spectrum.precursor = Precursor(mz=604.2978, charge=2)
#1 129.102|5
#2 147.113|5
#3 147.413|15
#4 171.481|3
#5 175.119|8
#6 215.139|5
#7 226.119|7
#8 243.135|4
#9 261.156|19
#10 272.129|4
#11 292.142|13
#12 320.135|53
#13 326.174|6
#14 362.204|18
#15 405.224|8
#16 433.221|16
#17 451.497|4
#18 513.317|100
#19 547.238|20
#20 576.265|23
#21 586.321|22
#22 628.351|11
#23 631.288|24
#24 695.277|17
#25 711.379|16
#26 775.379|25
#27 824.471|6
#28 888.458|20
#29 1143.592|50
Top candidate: [Gln->pyro-Glu]-QAHLM[Oxidation]DPQLR
Certainty: 99%
Molecular formula: C51H82N16O16S
Monoisotopic mass: 1206.5815 Da
Matched intensity: 60%
Bonds covered: 5 of 9
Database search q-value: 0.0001
Measured neutral mass: 1206.581 Da
Peaks accounted for: 175.119 y1; 226.119 internal-PQ; 292.142 a3; 320.135 b3; 405.224 a4; 433.221 b4; 513.317 y4; 628.351 y5; 631.288 b6-CH4SO; 695.277 b6; 711.379 y6-CH4SO; 775.379 y6; 888.458 y7

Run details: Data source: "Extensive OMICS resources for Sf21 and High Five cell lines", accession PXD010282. Species in the dataset: Spodoptera frugiperda and Trichoplusia ni. Recorded for this sample: strain: High Five; material: cells; extract: tryptic peptides, high pH reversed-phase prefractionated; method: MaxQuant Andromeda peak list, HCD FTMS. Proteolysis: trypsin. The peak lists were processed by MaxQuant, which moves fragments of known charge to their 1+ m/z.